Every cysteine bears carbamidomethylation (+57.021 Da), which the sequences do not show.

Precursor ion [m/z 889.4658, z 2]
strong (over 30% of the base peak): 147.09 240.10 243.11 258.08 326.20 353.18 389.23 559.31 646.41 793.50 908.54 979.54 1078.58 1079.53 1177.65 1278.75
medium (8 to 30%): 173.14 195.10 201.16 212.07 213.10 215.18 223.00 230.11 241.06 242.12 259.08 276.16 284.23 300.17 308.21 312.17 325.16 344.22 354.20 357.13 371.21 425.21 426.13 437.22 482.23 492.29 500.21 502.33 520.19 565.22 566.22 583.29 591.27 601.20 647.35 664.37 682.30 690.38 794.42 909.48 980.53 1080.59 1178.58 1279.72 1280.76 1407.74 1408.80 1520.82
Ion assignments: 147.09: y1, 230.11: a2, 240.10: b2-H2O, 258.08: b2, 276.16: y2, 353.18: b3-H2O, 371.21: b3, 389.23: y3, 482.23: b4-H2O, 500.21: b4, 502.33: y4, 559.31: y5, 583.29: b5-H2O, 601.20: b5, 646.41: y6, 647.35: y6 13C, 682.30: b6-H2O, 793.50: y7, 794.42: y7 13C, 908.54: y8, 909.48: y8 13C, 979.54: y9, 980.53: y9 13C, 1078.58: y10, 1079.53: y10 13C, 1177.65: y11, 1178.58: y11 13C, 1278.75: y12, 1279.72: y12 13C, 1407.74: y13, 1408.80: y13 13C, 1520.82: y14
Peptide candidates:
* EQLETVVADFSGLLEK: confident, 99%
PTMs: none | Precursor mass error: +1.4 ppm | Matched intensity: 69% | Bonds covered: 14 of 15 | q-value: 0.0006 | Observed mass: 1776.917 Da | Peptide ends: one end was not made by the enzyme | Stretches of unproven order: E1-Q2

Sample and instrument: Cleaved with trypsin. Fragmentation: HCD. Expect fragment mass errors of up to 0.5 m/z.